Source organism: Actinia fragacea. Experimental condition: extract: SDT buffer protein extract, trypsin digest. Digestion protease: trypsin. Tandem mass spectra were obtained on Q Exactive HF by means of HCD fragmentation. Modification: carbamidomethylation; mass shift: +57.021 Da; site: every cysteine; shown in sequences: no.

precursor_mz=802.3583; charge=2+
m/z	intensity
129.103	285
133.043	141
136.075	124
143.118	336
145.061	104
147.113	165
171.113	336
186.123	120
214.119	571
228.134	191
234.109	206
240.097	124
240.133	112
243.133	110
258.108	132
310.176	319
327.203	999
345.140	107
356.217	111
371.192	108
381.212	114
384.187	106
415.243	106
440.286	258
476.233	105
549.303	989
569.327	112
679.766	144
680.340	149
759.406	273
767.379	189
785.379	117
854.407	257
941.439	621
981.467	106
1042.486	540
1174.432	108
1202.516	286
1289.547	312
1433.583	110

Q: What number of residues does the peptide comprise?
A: It contains 16 residues.

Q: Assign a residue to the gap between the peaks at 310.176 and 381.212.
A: Difference 71.036, in line with alanine (A) (residue mass 71.037).

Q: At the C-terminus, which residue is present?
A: Lysine [K].

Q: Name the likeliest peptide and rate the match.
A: GLGSSCTSSSMPAAYK (confidence 99%)

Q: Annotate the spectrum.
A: y1-H2O+ (129.103), imm. C(cam) (133.043), imm. Y (136.075), a2+ (143.118), internal GS (145.061), y1+ (147.113), b2+ (171.113), b3+ (228.134), internal PAA (240.133), y2+ (310.176), y3+ (381.212), b5-H2O+ (384.187), y5+ (549.303), y6+ (680.340), y7+ (767.379), y8+ (854.407), y9+ (941.439), y10+ (1042.486), y11+ (1202.516), y12+ (1289.547)

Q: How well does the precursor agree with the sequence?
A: The calculated m/z comes out at 802.3582, for an error of +0.2 ppm.